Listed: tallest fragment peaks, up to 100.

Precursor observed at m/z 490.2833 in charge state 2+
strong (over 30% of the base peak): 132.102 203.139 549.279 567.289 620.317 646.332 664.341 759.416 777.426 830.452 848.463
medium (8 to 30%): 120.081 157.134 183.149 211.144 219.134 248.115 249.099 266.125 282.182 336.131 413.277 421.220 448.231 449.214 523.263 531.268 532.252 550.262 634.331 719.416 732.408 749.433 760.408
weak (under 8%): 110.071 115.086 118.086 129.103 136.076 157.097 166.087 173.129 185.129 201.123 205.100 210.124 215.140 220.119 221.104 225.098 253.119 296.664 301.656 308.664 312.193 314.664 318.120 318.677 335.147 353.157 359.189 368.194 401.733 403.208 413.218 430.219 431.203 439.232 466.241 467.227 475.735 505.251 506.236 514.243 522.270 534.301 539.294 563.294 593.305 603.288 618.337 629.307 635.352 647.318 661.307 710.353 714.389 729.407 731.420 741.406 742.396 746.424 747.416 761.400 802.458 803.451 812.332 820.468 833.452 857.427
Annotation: 132.102 (y1), 203.139 (y2), 413.277 (y4), 266.125 (b2), 353.157 (b3), 466.241 (b4), 567.289 (b5), 664.341 (b6), 777.426 (b7), 848.463 (b8), 185.129 (y2-H2O), 248.115 (b2-H2O), 249.099 (b2-NH3), 335.147 (b3-H2O), 336.131 (b3-NH3), 448.231 (b4-H2O), 449.214 (b4-NH3), 549.279 (b5-H2O), 550.262 (b5-NH3), 646.332 (b6-H2O), 647.318 (b6-NH3), 759.416 (b7-H2O), 830.452 (b8-H2O), 539.294 (a5), 749.433 (a7), 820.468 (a8), 173.129 (internal SI-CO), 183.149 (internal PL-CO), 201.123 (internal SI), 211.144 (internal PL), 215.140 (internal IT), 225.098 (internal HS), 282.182 (internal PLA), 312.193 (internal ITP), 439.232 (internal HSIT), 110.071 (imm(H))
Match: QHSITPLAL
Estimated probability: 99%
Calculated mass: 978.5498 Da
Matched intensity: 68%
Cleavages seen: 7 of 8
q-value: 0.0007
Protein: Tensin-3 (TNS3, Q68CZ2)
Neutral mass: 978.552 Da

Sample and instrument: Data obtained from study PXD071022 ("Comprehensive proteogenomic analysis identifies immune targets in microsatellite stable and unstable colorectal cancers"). Biological source: Homo sapiens. Experimental condition: material: primary tumor tissue (colon); clinical group: colorectal adenocarcinoma; extract: HLA class I peptides (W6/32 immunoprecipitation). No enzymatic digestion preceded the measurement of these peptides. Data acquired on Orbitrap Ascend.